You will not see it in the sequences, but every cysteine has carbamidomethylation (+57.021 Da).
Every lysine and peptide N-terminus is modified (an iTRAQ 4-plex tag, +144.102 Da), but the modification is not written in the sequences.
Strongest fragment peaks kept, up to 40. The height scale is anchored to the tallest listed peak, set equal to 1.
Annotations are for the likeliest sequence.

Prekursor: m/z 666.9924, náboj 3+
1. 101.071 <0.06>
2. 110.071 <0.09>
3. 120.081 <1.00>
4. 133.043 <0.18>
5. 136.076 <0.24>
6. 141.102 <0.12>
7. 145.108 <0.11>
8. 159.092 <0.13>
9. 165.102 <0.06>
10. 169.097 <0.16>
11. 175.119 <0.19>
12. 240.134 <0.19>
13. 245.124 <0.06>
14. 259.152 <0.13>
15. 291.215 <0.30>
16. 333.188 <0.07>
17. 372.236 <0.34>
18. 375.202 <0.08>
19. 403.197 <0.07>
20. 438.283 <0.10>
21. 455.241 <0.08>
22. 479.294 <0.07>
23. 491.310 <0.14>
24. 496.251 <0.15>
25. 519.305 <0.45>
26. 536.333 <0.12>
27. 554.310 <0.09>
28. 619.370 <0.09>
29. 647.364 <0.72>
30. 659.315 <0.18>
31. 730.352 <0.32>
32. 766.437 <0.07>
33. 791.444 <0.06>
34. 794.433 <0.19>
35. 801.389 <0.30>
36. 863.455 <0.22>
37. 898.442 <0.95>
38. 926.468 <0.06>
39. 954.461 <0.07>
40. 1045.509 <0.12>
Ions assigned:
m/z 175.12: y1 +R
m/z 333.19: y3 +AS
m/z 496.25: y4 +Y
m/z 659.32: y5 +Y
m/z 730.35: y6 +A
m/z 801.39: y7 +A
m/z 898.44: y8 +P
m/z 1045.51: y9 +F
m/z 259.15: b1 +N
m/z 372.24: b2 +L
m/z 519.31: b3 +F
m/z 647.36: b4 +Q
m/z 794.43: b5 +F
m/z 954.46: b6 +C
m/z 245.12: y2-NH3
m/z 491.31: a3
m/z 619.37: a4
m/z 766.44: a5
m/z 926.47: a6
m/z 141.10: int PA-CO
m/z 169.10: int PA
m/z 240.13: int PAA
m/z 403.20: int PAAY
m/z 101.07: Q immonium
m/z 120.08: F immonium
m/z 133.04: C(cam) immonium
m/z 136.08: Y immonium
m/z 145.11: cleaved tag
Best candidate: NLFQFCFPAAYYASR (0.99)
Elemental formula: C92[13C]3H131N22[15N]O23S
Error: -1.3 ppm
Intensity explained: 83%
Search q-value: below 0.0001
Stretches of unproven order: A13-S14

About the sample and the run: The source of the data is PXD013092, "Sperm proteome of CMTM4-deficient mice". The sample originates from Mus musculus. Recorded for this sample: material: sperm; itraq mix: Cmtm4 knockout and wild type. Digested with trypsin. The instrument in this experiment was Q Exactive.